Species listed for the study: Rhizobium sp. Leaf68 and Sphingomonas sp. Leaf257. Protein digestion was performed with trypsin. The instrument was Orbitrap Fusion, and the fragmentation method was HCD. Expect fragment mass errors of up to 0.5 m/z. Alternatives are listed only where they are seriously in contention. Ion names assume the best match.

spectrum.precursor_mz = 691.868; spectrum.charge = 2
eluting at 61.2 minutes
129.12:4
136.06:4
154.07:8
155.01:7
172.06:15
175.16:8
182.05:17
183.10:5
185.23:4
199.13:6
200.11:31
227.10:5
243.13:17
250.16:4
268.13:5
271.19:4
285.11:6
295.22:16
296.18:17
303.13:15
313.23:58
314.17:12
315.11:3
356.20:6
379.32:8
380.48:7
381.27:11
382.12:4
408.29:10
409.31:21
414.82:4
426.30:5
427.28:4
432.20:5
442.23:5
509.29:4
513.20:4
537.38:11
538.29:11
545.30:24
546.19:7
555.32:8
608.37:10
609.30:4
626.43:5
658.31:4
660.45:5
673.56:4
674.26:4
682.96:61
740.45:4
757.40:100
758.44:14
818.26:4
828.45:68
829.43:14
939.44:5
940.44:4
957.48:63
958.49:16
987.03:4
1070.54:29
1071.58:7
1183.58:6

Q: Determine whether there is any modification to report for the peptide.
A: No modifications to list.

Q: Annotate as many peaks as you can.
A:
* 175.16 = y1 +R
* 303.13 = y2 +Q
* 432.20 = y3 +E
* 545.30 = y4 +L
* 660.45 = y5 +D
* 757.40 = y6 +P
* 379.32 = y6^2+
* 828.45 = y7 +A
* 414.82 = y7^2+
* 957.48 = y8 +E
* 1070.54 = y9 +L
* 1183.58 = y10 +L
* 200.11 = b2 +QA
* 313.23 = b3 +L
* 426.30 = b4 +L
* 555.32 = b5 +E
* 626.43 = b6 +A
* 740.45 = y6-17
* 939.44 = y8-18
* 182.05 = b2-18
* 295.22 = b3-18
* 296.18 = b3-17
* 408.29 = b4-18
* 409.31 = b4-17
* 537.38 = b5-18
* 538.29 = b5-17
* 608.37 = b6-18
* 172.06 = a2
* 682.96 = precursor-18^2+
* 546.19 = y4 13C
* 758.44 = y6 13C
* 829.43 = y7 13C
* 958.49 = y8 13C
* 1071.58 = y9 13C

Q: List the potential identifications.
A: QALLEAPDLEQR - almost certain, 99%

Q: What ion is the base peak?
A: m/z: 757.40 | Ion: y6 | Description: the last 6 residues (PDLEQR), charge 1+

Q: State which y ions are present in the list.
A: y1, y2, y3, y4, y5, y6, y7, y8, y9 and y10.

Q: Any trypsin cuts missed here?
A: The peptide contains none.